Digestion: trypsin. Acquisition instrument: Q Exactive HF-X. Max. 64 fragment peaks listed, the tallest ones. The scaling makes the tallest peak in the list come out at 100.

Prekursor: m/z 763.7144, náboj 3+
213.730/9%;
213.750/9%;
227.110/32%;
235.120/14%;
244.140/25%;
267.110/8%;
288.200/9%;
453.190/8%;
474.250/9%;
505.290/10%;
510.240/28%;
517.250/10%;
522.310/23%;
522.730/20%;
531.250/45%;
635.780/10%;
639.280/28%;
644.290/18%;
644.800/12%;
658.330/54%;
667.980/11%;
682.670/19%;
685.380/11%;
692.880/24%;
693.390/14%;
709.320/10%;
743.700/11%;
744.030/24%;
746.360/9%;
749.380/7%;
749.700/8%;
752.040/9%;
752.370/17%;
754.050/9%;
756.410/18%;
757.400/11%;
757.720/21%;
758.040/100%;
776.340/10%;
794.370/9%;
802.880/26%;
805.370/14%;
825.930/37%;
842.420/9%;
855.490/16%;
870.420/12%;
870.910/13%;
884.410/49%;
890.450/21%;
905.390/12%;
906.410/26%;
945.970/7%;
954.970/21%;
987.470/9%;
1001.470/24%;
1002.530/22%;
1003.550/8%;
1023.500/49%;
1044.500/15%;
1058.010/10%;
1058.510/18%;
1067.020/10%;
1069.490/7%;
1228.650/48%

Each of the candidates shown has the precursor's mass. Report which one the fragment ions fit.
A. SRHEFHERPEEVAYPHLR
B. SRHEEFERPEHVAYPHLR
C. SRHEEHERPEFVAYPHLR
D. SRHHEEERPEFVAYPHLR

C: SRHEEHERPEFVAYPHLR. The number of matched b and y ions is 15 for A, 16 for B, 24 for C and 20 for D.

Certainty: 99%
Assigned peaks: 288.20 y2, 522.31 y4, 685.38 y5, 756.41 y6, 855.49 y7, 1228.65 y10, 692.88 y11 2+, 757.40 y12 2+, 825.93 y13 2+, 890.45 y14 2+, 954.97 y15 2+, 1023.50 y16 2+, 682.67 y16 3+, 244.14 b2, 510.24 b4, 639.28 b5, 776.34 b6, 905.39 b7, 453.19 b7 2+, 531.25 b8 2+, 644.29 b10 2+, 802.88 b13 2+, 884.41 b14 2+, 1001.47 b16 2+, 1058.01 b17 2+, 505.29 y4-NH3, 945.97 y15-H2O 2+, 227.11 b2-NH3, 522.73 b8-NH3 2+, 635.78 b10-NH3 2+, 709.32 b11-NH3 2+, 794.37 b13-NH3 2+, 757.72 parent-H2O 3+, 758.04 parent-NH3 3+, 235.12 int. PH, 267.11 int. HE, 1058.51 b17 2+ isotope